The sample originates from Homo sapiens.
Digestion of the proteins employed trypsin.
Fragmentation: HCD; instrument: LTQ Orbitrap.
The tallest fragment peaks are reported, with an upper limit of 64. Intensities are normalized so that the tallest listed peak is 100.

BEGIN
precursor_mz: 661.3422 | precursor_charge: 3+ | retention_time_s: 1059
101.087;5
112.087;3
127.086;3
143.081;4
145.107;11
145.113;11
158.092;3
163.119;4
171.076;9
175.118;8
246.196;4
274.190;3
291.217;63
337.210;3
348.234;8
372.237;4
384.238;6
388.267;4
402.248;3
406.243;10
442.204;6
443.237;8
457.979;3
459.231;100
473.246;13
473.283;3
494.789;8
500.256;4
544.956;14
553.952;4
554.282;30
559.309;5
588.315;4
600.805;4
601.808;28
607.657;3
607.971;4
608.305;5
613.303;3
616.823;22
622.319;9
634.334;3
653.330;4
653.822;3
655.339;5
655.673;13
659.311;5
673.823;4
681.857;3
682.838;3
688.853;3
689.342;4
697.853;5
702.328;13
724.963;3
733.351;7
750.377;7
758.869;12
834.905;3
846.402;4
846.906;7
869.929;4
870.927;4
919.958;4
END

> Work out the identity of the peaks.
291.22 (y1), 406.24 (y2), 622.32 (y4), 750.38 (y5), 697.85 (y9^2+), 869.93 (y13^2+), 402.25 (b3), 588.32 (b5), 494.79 (b7^2+), 559.31 (b8^2+), 616.82 (b9^2+), 846.40 (b13^2+), 274.19 (y1-NH3), 733.35 (y5-NH3), 688.85 (y9-H2O^2+), 689.34 (y9-NH3^2+), 384.24 (b3-H2O), 608.31 (b9-NH3^2+), 655.34 (precursor-H2O^3+), 655.67 (precursor-NH3^3+)

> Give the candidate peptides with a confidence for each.
(+144.10)-VASGEQK(+144.10)EDQSEDK(+144.10)
Chance of being right: 99%

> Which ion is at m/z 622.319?
The peak at m/z 622.319 comes from y4, that is, the last 4 residues (SEDK), charge 1+.

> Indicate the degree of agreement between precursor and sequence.
That is an error of +4.1 ppm, since the calculated m/z is 661.3395.

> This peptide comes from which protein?
Transforming growth factor beta-1-induced transcript 1 protein (TGFB1I1, O43294), residues 120 to 133.

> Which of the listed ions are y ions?
y1, y2, y4, y5, y9 and y13.